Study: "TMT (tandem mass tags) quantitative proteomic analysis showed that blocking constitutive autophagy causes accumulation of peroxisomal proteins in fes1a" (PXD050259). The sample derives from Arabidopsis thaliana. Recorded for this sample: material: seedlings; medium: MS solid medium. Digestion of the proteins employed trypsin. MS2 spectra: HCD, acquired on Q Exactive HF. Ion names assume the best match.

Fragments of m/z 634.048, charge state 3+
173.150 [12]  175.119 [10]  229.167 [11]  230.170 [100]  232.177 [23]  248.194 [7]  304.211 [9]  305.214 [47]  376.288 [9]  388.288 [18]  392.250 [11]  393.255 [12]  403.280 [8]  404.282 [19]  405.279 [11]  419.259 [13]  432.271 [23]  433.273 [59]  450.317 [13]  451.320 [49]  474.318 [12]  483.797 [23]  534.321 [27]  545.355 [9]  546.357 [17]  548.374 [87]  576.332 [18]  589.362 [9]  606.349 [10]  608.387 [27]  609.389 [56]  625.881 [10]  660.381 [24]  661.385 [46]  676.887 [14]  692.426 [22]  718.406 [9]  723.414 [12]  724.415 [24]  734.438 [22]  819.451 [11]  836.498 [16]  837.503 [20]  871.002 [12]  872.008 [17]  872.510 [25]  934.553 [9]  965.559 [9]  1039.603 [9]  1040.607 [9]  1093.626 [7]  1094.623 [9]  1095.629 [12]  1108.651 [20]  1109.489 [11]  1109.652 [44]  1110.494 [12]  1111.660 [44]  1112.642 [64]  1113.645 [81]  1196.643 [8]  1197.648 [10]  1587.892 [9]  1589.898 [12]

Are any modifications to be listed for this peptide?
Yes, as follows: a TMTpro tag on the N-terminus, a TMTpro tag on K2 and a TMTpro tag on K9.

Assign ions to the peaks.
451.320: y1 | 548.374: y2 | 734.438: y4 | 934.553: y6 | 419.259: b1 | 483.797: b3 2+ | 534.321: b4 2+ | 676.887: b7 2+ | 305.214: intact tag

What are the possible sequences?
[TMTpro]-NK[TMTpro]DTVGEPK[TMTpro]
Reliability: high
Not ruled out: nothing close